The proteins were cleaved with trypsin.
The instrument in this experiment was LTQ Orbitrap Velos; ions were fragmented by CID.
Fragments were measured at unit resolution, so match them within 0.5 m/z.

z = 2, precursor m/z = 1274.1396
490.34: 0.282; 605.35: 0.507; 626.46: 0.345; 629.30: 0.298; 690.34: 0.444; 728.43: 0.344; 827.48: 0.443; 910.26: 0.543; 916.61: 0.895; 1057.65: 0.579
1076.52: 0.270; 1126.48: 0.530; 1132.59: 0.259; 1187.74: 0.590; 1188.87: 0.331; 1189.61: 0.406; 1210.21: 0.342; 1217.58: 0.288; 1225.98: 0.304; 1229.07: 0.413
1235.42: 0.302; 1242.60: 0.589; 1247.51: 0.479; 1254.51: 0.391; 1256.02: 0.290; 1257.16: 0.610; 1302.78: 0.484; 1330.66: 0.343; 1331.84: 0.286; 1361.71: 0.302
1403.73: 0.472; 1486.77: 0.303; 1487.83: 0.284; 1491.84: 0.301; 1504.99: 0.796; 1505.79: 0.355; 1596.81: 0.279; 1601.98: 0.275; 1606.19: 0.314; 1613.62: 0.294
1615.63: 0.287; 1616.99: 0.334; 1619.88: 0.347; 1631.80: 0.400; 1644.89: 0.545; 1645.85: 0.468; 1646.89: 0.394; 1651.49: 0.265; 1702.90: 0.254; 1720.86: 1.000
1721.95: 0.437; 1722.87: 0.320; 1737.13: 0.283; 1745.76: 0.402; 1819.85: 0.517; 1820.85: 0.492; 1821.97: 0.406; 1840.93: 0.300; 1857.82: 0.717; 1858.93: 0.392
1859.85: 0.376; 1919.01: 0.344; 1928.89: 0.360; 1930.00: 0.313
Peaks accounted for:
490.34 y4
629.30 b6
690.34 y6
728.43 b7
827.48 b8
916.61 y8
1126.48 b11-H2O
1187.74 y11
1188.87 y11 isotope
1217.58 a12
1302.78 y12
1403.73 y13
1504.99 y14
1601.98 y15-H2O
1613.62 b16-H2O
1619.88 y15
1631.80 b16
1702.90 y16-H2O
1720.86 y16
1721.95 y16 isotope
1819.85 y17
1820.85 y17 isotope
1857.82 b18
1858.93 b18 isotope
1919.01 y18
1928.89 b19
1930.00 b19 isotope
Top candidate: EGDVVEVVTDTTDGTILLAEM[+15.9949]PVK (near certain)
Molecular formula: C109H183N25O42S | Precursor error: -1.0 ppm | Share of listed intensity explained: 47% | Bonds covered: 12 of 23 | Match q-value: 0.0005